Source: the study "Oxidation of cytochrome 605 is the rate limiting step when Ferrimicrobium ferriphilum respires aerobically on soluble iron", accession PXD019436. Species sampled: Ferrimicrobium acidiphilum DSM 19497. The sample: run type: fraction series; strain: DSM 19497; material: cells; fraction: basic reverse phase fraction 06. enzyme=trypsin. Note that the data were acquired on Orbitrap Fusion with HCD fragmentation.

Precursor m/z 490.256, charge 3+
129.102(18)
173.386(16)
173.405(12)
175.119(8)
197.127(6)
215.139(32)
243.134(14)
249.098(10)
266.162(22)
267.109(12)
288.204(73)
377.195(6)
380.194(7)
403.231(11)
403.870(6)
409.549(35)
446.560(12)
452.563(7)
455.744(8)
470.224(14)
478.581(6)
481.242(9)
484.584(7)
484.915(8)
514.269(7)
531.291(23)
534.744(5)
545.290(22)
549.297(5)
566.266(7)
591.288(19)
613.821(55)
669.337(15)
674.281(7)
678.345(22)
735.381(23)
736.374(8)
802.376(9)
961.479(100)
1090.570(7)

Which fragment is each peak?
961.479 (y8) | 288.204 (y2) | 613.821 (y10(2+)) | 409.549 (y10(3+)) | 215.139 (a2) | 531.291 (y4) | 735.381 (y6) | 266.162 (internal HK) | 545.290 (y9(2+)) | 591.288 (b10(2+)) | 669.337 (y11-H2O(2+)) | 243.134 (b2) | 267.109 (internal EH) | 403.231 (y3) | 249.098 (internal EH-H2O) | 481.242 (y8(2+)) | 175.119 (y1) | 484.915 (p-NH3(3+) iso1) | 514.269 (y4-NH3) | 674.281 (internal PQ[+0.9840]GFQD) | 380.194 (b3) | 484.584 (p-NH3(3+)) | 452.563 (y11(3+))

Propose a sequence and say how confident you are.
LEHKPQ[+0.9840]GFQDLR
Match probability: 95%